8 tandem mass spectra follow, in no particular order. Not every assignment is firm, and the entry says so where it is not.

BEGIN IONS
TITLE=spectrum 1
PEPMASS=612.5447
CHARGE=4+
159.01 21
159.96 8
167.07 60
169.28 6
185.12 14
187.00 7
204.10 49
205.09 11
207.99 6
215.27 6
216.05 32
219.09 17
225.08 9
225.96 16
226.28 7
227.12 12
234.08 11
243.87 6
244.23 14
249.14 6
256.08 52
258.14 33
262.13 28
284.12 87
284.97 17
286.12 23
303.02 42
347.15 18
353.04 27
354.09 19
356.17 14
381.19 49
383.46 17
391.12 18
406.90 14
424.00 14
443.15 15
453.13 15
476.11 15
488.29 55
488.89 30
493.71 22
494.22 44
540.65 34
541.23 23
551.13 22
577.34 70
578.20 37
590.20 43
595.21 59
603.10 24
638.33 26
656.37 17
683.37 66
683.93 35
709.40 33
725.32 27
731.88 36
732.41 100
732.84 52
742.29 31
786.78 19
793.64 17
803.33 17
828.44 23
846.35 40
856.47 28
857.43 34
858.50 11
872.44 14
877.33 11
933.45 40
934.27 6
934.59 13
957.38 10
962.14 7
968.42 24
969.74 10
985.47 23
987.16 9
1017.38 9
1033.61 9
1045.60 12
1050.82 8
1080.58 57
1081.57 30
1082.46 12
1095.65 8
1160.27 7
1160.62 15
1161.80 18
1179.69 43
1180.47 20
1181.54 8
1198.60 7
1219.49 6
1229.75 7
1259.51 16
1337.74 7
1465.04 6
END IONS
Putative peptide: H(cam)WITFNEPWVFSHAGYDVGK
Match confidence: tentative
Competing matches: (cam)-HWITFNEPWVFSHAGYDVGK, doubtful
The fragments leave the site open.
Marked peaks, assuming the first: {"159.01": "W immonium", "167.07": "a1+", "187.00": "y2-NH3+", "204.10": "y2+", "286.12": "y3-NH3+", "303.02": "y3+", "353.04": "a2+", "381.19": "b2+", "424.00": "y8++", "488.29": "y13+++", "494.22": "b3+", "540.65": "y10++", "577.34": "b4-H2O+", "590.20": "y11++", "595.21": "b4+", "638.33": "y6+", "683.37": "y12++", "709.40": "y7+", "731.88": "y13++", "742.29": "b5+", "828.44": "y8-H2O+ or a6+", "846.35": "y8+", "856.47": "b6+", "933.45": "y9+", "934.27": "y9+ isotope", "968.42": "b7-NH3+ or y17-H2O++", "985.47": "b7+", "1080.58": "y10+", "1081.57": "y10+ isotope", "1179.69": "y11+"}

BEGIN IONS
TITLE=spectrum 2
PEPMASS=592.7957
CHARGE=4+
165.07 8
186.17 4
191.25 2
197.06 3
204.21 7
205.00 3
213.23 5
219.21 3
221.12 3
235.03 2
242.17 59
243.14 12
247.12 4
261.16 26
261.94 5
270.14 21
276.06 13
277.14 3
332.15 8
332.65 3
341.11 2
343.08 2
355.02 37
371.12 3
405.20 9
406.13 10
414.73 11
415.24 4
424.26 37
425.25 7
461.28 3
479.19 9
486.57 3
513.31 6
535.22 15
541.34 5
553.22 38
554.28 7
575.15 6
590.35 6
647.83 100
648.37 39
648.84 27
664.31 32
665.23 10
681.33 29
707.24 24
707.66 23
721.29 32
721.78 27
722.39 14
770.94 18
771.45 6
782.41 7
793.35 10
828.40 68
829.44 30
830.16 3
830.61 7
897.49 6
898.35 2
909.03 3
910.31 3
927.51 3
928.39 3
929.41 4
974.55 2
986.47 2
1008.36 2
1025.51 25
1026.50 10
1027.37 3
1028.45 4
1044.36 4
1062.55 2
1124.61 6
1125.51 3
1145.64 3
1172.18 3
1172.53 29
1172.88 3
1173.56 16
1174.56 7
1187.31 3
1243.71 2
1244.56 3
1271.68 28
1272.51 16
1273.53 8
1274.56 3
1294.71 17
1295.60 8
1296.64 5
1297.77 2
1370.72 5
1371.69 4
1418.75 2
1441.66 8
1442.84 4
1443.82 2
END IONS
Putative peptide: (cam)-IVKDFREYADFVFQEYGGK
Match confidence: tentative
Competing matches: IVK(cam)DFREYADFVFQEYGGK, doubtful; IVKD(cam)FREYADFVFQEYGGK, doubtful
The fragments leave the site open.
Marked peaks, assuming the first: {"186.17": "y2-H2O+", "204.21": "y2+", "242.17": "a2+", "261.16": "y3+", "270.14": "b2+", "406.13": "y4-H2O+", "414.73": "y7++", "424.26": "y4+", "425.25": "y4+ isotope", "513.31": "b4+", "535.22": "y5-H2O+", "553.22": "y5+", "554.28": "y5+ isotope", "590.35": "b9++", "647.83": "b10++", "664.31": "y6-NH3+", "665.23": "y6-NH3+ isotope", "681.33": "y6+", "721.29": "b11++", "770.94": "b12++", "828.40": "y7+", "829.44": "y7+ isotope", "1172.53": "y10-NH3+", "1294.71": "b10+", "1295.60": "b10+ isotope", "1441.66": "b11+", "1442.84": "b11+ isotope"}

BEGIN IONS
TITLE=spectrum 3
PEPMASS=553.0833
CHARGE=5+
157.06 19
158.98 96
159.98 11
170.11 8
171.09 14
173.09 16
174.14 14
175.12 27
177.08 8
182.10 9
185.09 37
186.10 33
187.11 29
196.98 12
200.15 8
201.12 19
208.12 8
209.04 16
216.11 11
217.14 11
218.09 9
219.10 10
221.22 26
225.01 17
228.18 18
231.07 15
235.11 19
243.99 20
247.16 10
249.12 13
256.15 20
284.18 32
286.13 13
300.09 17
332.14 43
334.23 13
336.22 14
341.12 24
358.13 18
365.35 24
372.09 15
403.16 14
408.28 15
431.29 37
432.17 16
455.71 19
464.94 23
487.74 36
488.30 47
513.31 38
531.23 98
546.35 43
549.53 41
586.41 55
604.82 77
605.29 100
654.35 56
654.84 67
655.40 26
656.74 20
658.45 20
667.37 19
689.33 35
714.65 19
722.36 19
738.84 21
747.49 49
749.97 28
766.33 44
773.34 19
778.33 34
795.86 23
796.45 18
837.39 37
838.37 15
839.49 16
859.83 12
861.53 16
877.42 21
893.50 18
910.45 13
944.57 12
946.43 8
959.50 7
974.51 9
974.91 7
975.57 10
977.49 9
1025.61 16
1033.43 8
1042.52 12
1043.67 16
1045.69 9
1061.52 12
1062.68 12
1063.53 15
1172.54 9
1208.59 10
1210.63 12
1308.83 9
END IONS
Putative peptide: VKHW(ox)ITFNEPWVFSHAGYDVGKK
Match confidence: leaning
Competing matches: VKH(ox)WITFNEPWVFSHAGYDVGKK, doubtful
The fragments leave the site open.
Marked peaks, assuming the first: {"158.98": "W immonium", "200.15": "a2+", "216.11": "y4++", "228.18": "b2+", "284.18": "b4++", "332.14": "y3+", "431.29": "y4+", "464.94": "b7++", "487.74": "y9++", "531.23": "y14+++ or y10++", "546.35": "y5+", "549.53": "precursor-H2O^5", "586.41": "b9++", "605.29": "y11++", "654.84": "y12++", "747.49": "y13++", "766.33": "y7+", "795.86": "y14++", "837.39": "y8+", "838.37": "y8+ isotope", "910.45": "b7-H2O+", "974.51": "y9+", "1033.43": "y18-NH3++", "1042.52": "b8+", "1061.52": "y10+", "1208.59": "y11+"}

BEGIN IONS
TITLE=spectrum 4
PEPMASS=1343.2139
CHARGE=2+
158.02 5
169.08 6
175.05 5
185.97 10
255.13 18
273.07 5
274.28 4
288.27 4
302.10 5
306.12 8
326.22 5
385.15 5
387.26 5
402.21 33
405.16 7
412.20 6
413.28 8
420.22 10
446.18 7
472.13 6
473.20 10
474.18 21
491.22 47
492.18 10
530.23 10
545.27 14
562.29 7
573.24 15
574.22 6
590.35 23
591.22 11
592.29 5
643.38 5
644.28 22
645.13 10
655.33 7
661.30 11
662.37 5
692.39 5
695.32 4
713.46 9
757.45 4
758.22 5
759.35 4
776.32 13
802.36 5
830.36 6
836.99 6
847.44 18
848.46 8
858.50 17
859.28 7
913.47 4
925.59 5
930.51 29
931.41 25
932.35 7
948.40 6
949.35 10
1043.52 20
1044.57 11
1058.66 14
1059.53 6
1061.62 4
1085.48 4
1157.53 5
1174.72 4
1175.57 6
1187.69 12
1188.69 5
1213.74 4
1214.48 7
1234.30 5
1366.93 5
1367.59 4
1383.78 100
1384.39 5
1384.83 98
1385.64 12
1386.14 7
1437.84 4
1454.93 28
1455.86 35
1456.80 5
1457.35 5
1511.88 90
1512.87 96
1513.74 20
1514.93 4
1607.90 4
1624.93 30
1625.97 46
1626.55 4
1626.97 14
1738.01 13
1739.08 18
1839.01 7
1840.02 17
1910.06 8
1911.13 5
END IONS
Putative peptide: (cam)-GASFAVADATLLGAPVESLTLNQQVR
Match confidence: tentative
Marked peaks: {"169.08": "b2-NH3+", "175.05": "y1+", "185.97": "b2+", "255.13": "b3-H2O+", "273.07": "b3+", "402.21": "y3+ or b4-H2O+", "420.22": "b4+", "473.20": "b5-H2O+", "474.18": "b5-NH3+", "491.22": "b5+", "492.18": "b5+ isotope", "530.23": "y4+", "562.29": "a6+", "590.35": "b6+", "591.22": "b6+ isotope", "643.38": "b7-H2O+", "644.28": "y5+", "645.13": "y5+ isotope", "661.30": "b7+", "662.37": "b7+ isotope", "757.45": "y6+", "776.32": "b8+", "830.36": "b9-NH3+", "847.44": "b9+", "848.46": "b9+ isotope", "858.50": "y7+", "930.51": "b10-H2O+", "948.40": "b10+", "1043.52": "b11-H2O+", "1044.57": "b11-H2O+ isotope", "1058.66": "y9+", "1059.53": "y9+ isotope", "1061.62": "b11+", "1174.72": "b12+", "1187.69": "y10+", "1188.69": "y10+ isotope", "1213.74": "b13-H2O+", "1383.78": "y12+", "1437.84": "y13-NH3+", "1454.93": "y13+", "1511.88": "y14+", "1512.87": "y14+ isotope", "1607.90": "y15-NH3+", "1624.93": "y15+", "1738.01": "y16+", "1839.01": "y17+", "1910.06": "y18+"}

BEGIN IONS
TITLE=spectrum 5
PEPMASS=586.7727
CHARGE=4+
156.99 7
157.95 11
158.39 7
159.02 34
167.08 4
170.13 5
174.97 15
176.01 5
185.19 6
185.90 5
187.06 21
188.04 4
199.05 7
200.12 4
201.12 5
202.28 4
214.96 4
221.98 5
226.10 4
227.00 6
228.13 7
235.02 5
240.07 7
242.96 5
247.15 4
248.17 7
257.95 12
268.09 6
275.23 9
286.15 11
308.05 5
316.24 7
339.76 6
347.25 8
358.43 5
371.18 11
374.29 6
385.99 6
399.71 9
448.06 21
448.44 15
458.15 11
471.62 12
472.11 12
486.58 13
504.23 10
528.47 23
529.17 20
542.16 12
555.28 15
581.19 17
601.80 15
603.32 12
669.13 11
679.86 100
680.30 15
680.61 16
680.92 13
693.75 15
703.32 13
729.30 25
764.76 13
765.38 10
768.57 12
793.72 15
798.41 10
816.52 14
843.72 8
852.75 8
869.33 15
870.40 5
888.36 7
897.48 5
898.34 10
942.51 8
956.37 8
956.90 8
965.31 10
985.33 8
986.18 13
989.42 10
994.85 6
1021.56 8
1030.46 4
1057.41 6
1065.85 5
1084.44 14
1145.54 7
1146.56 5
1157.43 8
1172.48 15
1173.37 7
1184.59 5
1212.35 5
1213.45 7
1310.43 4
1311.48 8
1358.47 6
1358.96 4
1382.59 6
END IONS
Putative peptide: LTAEGGETGAVWDDGSH(cam)DDVKK
Match confidence: doubtful
Competing matches: LTAEGGETGAVWDDGSHDD(cam)VKK, doubtful; LTAEGGETGAVWDDGSHD(cam)DVKK, doubtful
The fragments leave the site open.
Marked peaks, assuming the first: {"159.02": "W immonium", "187.06": "a2+", "268.09": "b3-H2O+", "275.23": "y2+", "286.15": "b3+", "374.29": "y3+", "472.11": "b5+", "486.58": "y12+++", "529.17": "b6+", "679.86": "y11++", "729.30": "y12++", "764.76": "y13++ or b16-H2O++", "793.72": "y14++", "798.41": "y6+", "869.33": "b10-H2O+", "870.40": "b10-H2O+ isotope", "942.51": "y8+", "965.31": "y18++", "986.18": "b19++", "1057.41": "y9+", "1172.48": "y10+ or b12+", "1358.47": "y11+"}

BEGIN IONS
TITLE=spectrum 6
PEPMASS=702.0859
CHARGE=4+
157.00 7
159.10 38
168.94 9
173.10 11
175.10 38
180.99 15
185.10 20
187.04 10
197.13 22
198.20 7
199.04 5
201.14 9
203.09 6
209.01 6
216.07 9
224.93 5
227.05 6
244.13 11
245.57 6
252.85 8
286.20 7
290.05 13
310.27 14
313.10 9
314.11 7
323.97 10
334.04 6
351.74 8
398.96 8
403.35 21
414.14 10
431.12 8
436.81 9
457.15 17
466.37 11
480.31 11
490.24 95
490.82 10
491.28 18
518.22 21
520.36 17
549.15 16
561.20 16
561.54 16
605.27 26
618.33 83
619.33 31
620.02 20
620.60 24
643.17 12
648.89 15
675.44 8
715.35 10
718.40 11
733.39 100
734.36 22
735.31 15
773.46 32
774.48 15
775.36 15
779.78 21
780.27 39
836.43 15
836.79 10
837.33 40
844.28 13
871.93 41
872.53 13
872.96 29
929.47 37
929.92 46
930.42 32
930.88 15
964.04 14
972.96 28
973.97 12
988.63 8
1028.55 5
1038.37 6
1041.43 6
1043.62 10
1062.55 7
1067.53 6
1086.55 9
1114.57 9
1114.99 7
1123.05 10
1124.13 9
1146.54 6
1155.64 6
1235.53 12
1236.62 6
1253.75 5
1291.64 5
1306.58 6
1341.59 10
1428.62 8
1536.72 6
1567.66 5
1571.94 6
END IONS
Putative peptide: (+26)-IGIAHSPAWFEAHDLADSQDGASIDR
Match confidence: fairly confident
Calculated monoisotopic mass: 2804.3154 Da
Marked peaks: {"159.10": "W immonium", "175.10": "y1+", "197.13": "b2+", "245.57": "y4++", "290.05": "y2+", "310.27": "b3+", "351.74": "b7++", "403.35": "y3+", "480.31": "b9++", "490.24": "y4+", "518.22": "b5+", "520.36": "b14+++", "561.20": "y5+", "605.27": "b6+", "618.33": "y6+", "619.33": "y6+ isotope", "620.02": "b17+++", "715.35": "y7-H2O+", "733.39": "y7+", "734.36": "y7+ isotope", "773.46": "b8+", "774.48": "b8+ isotope", "780.27": "b14++", "836.43": "b15++", "871.93": "b16++", "929.92": "b17++", "964.04": "b18-H2O++", "972.96": "b18++", "1043.62": "y19-H2O++", "1123.05": "b21++", "1235.53": "b11+", "1236.62": "b11+ isotope", "1306.58": "b12+"}

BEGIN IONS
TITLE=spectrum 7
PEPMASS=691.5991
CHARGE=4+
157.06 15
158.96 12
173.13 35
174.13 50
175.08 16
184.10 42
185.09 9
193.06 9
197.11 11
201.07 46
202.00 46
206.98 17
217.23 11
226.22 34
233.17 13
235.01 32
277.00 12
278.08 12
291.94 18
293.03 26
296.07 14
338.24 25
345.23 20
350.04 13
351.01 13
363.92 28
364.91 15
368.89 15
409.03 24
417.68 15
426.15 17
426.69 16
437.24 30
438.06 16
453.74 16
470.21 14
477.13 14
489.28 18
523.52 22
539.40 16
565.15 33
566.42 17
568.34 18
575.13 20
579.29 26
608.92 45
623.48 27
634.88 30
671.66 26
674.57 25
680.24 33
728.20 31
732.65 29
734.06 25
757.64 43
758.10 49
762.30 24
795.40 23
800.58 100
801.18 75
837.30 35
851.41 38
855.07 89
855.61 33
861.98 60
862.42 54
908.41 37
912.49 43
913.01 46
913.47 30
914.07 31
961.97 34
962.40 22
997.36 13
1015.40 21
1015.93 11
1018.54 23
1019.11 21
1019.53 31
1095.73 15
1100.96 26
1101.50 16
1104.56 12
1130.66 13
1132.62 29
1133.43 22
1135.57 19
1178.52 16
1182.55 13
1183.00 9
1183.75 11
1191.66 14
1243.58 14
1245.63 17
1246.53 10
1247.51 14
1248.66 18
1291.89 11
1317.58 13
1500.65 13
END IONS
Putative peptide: (cam)-SGYEAYLVTHNLLISHAEAVEAYR
Match confidence: leaning
Marked peaks: {"157.06": "y1-H2O+", "174.13": "a2+", "184.10": "b2-H2O+", "202.00": "b2+", "338.24": "y2+", "409.03": "y3+", "453.74": "y12+++", "565.15": "b5+", "575.13": "y15+++", "608.92": "y16+++", "623.48": "y11++", "680.24": "y12++", "728.20": "b6+", "757.64": "y20+++", "800.58": "y21+++", "837.30": "y7+", "855.07": "y22+++", "861.98": "y15++", "908.41": "y8+", "912.49": "y16++", "961.97": "y17++", "1018.54": "y18++", "1019.53": "b18-H2O++", "1104.56": "b20-H2O++", "1132.62": "y10+", "1133.43": "y10+ isotope", "1135.57": "y20++", "1178.52": "b10+", "1245.63": "y11+", "1246.53": "y11+ isotope"}

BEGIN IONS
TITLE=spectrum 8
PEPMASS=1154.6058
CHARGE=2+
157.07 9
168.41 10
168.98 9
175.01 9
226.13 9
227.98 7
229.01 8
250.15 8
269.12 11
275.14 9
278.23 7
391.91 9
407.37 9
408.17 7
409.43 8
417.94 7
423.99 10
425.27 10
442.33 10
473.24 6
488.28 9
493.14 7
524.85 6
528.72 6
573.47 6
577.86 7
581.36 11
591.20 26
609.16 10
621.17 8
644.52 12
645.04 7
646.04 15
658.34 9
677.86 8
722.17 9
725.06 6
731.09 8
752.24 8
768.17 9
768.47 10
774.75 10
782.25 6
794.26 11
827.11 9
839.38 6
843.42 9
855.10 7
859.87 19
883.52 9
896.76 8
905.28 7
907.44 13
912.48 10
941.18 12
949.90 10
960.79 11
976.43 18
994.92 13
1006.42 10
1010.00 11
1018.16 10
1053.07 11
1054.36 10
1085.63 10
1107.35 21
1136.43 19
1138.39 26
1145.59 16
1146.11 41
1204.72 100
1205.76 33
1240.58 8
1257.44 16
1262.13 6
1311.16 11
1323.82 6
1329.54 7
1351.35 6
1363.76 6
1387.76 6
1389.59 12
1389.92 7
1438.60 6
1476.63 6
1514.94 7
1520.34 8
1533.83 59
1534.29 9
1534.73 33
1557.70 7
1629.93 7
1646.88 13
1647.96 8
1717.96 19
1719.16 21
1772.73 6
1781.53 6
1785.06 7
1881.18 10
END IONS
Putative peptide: NAQNYAIGSK(cam)PLTAALNVYSR
Match confidence: leaning
Marked peaks: {"157.07": "y1-H2O+", "168.98": "b2-NH3+", "175.01": "y1+", "425.27": "y3+", "591.20": "b5+", "941.18": "y17++", "976.43": "y9-H2O+", "1053.07": "y19-H2O++", "1145.59": "precursor-H2O++", "1204.72": "y11+", "1205.76": "y11+ isotope", "1387.76": "a13+", "1533.83": "y14+", "1557.70": "b15+", "1629.93": "y15-NH3+", "1646.88": "y15+", "1647.96": "y15+ isotope", "1717.96": "y16+", "1719.16": "y16+ isotope", "1785.06": "b17+"}

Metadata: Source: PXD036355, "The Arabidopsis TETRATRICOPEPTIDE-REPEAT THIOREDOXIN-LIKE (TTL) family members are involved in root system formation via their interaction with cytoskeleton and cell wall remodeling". Biological source: Arabidopsis thaliana. Proteolysis was carried out with trypsin. Data were collected on Orbitrap Fusion. Fragment m/z values are accurate only to about 0.5.